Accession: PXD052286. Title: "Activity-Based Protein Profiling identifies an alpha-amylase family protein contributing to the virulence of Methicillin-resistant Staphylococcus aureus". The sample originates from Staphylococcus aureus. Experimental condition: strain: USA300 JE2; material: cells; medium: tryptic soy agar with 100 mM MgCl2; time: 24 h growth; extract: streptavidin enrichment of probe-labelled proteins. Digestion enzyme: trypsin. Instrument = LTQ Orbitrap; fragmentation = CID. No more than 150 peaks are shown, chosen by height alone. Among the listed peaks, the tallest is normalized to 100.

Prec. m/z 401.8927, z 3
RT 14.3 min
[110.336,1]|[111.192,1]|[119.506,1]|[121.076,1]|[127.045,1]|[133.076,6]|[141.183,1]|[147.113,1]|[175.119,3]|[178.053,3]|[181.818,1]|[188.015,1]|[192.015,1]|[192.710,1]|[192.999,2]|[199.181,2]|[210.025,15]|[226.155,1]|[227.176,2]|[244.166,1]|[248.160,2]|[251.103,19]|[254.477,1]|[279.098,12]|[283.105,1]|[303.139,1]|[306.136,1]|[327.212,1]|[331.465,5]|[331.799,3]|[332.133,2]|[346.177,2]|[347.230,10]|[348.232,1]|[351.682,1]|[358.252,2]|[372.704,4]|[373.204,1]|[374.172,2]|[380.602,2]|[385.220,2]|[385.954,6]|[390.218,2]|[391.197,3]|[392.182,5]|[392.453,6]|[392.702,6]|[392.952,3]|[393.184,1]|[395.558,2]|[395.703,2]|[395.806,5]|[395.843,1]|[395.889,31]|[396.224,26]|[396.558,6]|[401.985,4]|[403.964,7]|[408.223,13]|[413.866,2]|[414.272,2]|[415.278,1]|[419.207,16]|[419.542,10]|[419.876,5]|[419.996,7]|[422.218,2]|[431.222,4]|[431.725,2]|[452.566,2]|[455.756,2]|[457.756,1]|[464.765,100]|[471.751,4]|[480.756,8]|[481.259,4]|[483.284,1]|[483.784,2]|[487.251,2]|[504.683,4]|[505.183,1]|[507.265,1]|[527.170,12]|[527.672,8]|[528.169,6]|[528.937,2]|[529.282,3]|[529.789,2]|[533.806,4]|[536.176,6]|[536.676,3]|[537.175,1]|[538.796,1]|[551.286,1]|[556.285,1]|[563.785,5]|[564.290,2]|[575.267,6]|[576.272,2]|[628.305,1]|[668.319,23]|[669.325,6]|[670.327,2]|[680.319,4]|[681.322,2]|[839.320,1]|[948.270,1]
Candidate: HTFLGPHAVPK 0.90
Modifications: none | Molecular formula: C57H86N16O13 | Precursor mass error: +0.2 ppm | Matched intensity: 20% | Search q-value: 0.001 | Protein match: Imidazolonepropionase (hutI, P64417) | Location: 175-185 | Observed mass: 1202.656 Da
Peak annotations: 147.113 is y1 +K, 244.166 is y2 +P, 414.272 is y4 +AV, 483.284 is y9^2, 533.806 is y10^2 +T, 556.285 is b5, 395.703 is b7^2 +PH, 431.222 is b8^2 +A, 480.756 is b9^2 +V, 529.282 is b10^2 +P, 226.155 is y2-H2O, 422.218 is b8-H2O^2, 471.751 is b9-H2O^2, 395.889 is precursor-H2O^3, 396.224 is precursor-H2O^3 13C, 396.558 is precursor-H2O^3 13C2, 431.725 is b8^2 13C, 481.259 is b9^2 13C, 483.784 is y9^2 13C